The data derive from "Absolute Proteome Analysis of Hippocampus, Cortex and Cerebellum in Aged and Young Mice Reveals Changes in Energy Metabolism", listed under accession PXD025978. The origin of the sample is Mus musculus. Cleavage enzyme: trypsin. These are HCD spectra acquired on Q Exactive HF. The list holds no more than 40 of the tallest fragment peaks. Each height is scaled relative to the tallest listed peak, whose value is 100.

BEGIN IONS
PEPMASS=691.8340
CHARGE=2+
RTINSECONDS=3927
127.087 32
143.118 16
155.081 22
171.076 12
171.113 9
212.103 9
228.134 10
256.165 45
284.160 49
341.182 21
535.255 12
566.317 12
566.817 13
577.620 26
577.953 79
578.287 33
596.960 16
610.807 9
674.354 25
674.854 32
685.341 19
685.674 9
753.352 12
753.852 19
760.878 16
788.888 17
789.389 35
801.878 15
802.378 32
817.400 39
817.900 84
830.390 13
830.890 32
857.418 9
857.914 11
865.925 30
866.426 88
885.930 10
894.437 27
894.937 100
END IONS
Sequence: VNSYIEDCIAQK (confidence 60%) or anything else (confidence 40%)
Observed mass: 1381.653 Da
Interpreted peaks: -